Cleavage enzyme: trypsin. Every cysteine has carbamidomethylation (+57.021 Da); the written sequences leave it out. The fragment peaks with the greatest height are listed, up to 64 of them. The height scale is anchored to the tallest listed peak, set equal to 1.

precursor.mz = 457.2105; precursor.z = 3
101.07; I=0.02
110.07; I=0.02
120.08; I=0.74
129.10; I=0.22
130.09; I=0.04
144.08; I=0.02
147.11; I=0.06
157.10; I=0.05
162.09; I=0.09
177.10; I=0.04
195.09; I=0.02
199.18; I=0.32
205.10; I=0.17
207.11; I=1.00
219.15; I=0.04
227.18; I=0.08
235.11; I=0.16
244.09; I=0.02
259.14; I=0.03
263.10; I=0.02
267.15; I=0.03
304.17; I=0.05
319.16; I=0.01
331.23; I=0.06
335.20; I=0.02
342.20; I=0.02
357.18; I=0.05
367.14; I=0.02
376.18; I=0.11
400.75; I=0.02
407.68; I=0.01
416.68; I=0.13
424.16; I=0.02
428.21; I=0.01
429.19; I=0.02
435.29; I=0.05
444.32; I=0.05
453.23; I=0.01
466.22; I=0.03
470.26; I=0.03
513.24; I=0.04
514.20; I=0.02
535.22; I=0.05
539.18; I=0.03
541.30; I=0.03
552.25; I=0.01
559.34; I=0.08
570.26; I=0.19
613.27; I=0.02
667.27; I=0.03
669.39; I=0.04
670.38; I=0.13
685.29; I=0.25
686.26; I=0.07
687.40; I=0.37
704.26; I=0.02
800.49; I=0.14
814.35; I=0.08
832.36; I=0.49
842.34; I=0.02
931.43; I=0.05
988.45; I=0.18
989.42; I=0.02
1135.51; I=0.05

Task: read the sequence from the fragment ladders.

At charge 3+, a precursor m/z of 457.2105 gives a neutral mass of 1368.610 Da.

The y series goes from the C-terminus, and its starting value is water plus a proton (19.018):
y1 147.11: +128.09 = K
y3 319.16: +172.05 = a gap (could be D + G, in either order)
y4 376.18: +57.02 = G
y5 513.24: +137.06 = H
y6 570.26: +57.02 = G
y7 685.29: +115.03 = D
y8 832.36: +147.07 = F
y9 931.43: +99.07 = V
y10 988.45: +57.02 = G
y11 1135.51: +147.06 = F
Delta (MH+ - last y): 234.11 = a gap (could be A + Y, or F + S, or H + P, in either order)

Sequence with mass gaps: <gap 234.11>FGVFDGHG<gap 172.05>K.

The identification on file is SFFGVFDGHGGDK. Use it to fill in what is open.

The gap of 234.11 is SF, calculated 234.100.
The gap of 172.05 is GD, calculated 172.048.
Peptide mass: 1368.610 Da (calculated).

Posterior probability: 99%
Annotation: 110.07 imm(H); 120.08 imm(F); 129.10 y1-H2O; 130.09 y1-NH3; 147.11 y1; 157.10 internal-GV; 177.10 internal-FG-CO; 195.09 internal-GH; 205.10 internal-FG; 207.11 a2; 235.11 b2; 263.10 internal-FD; 304.17 internal-FGV; 319.16 y3; 367.14 internal-DGHG; 376.18 y4; 407.68 y8-H2O 2+; 416.68 y8 2+; 466.22 y9 2+; 513.24 y5; 552.25 y6-H2O; 570.26 y6; 667.27 y7-H2O; 685.29 y7; 814.35 y8-H2O; 832.36 y8; 931.43 y9; 988.45 y10; 1135.51 y11